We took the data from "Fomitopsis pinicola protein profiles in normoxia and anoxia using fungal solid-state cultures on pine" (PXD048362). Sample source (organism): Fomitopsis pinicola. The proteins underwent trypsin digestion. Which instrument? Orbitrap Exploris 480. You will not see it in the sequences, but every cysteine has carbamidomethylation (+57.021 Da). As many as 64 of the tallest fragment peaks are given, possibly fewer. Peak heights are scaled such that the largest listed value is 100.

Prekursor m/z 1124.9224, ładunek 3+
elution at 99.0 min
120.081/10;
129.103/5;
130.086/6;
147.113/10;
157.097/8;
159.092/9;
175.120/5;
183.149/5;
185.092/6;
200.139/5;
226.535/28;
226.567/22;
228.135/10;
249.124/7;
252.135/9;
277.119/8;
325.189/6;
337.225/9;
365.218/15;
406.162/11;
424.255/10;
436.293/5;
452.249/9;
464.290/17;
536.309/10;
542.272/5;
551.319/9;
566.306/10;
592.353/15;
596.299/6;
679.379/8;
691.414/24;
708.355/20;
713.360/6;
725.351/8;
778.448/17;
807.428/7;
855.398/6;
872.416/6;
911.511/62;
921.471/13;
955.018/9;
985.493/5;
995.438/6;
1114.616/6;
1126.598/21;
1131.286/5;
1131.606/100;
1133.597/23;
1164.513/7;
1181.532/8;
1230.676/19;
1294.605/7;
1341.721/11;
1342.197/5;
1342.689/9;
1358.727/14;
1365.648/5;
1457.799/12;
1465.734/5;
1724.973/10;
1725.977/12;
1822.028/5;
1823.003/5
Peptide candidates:
#1 FEEFSLNQWLAVSPPGLVQVPLNVGDEFIK: 99%
Modifications: none
Theoretical neutral mass: 3371.7442 Da
Intensity explained: 65%
Cleavages seen: 18 of 29
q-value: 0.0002
Observed mass: 3371.745 Da
Order not fixed by the main ion series: F1-E2, F4-Q8, P15-L17, P21-L22, G25-D26, E27-I29
Assigned peaks: 120.081 = F immonium; 129.103 = y1-18; 130.086 = y1-17; 147.113 = y1; 157.097 = internal-VG; 159.092 = W immonium; 185.092 = internal-SP; 200.139 = internal-LN-28; 228.135 = internal-LN; 249.124 = a2; 252.135 = internal-PPG; 277.119 = b2; 325.189 = internal-QVP; 365.218 = internal-PPGL; 406.162 = b3; 424.255 = internal-VQVP; 464.290 = internal-PPGLV; 536.309 = y4; 542.272 = internal-LNQW; 566.306 = y10^2; 708.355 = y6; 807.428 = y7; 911.511 = y17^2; 921.471 = y8; 955.018 = y18^2; 995.438 = b8; 1131.606 = y10; 1164.513 = b9-17; 1181.532 = b9; 1230.676 = y11; 1294.605 = b10; 1341.721 = y12-17; 1358.727 = y12; 1365.648 = b11; 1457.799 = y13; 1724.973 = y16; 1725.977 = y16+i; 1822.028 = y17